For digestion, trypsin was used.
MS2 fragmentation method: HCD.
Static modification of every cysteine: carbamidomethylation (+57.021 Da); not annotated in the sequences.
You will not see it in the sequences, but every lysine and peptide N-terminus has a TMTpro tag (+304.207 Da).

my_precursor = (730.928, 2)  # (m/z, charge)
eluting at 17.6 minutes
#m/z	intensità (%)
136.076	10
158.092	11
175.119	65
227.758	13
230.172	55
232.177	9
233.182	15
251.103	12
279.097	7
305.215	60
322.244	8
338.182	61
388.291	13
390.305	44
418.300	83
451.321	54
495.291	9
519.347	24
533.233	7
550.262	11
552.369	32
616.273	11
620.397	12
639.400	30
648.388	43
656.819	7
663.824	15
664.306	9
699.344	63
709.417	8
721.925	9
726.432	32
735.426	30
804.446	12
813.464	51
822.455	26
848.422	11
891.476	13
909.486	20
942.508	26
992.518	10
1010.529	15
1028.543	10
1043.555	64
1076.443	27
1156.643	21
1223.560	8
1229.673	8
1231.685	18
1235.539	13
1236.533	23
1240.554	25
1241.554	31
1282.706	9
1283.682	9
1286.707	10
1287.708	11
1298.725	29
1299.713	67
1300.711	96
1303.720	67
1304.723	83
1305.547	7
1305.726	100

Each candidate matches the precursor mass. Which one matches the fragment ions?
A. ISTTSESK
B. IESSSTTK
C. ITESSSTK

Option C.

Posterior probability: 99%
Fragment annotation:
mz,ion
305.215,cleaved tag
390.305,a1
418.300,b1
451.321,y1
519.347,b2
552.369,y2
620.397,a3
639.400,y3
648.388,b3
721.925,precursor-H2O++
726.432,y4
735.426,b4
804.446,b5-H2O
813.464,y5
822.455,b5
891.476,b6-H2O
909.486,b6
942.508,y6
992.518,b7-H2O
1010.529,b7
1043.555,y7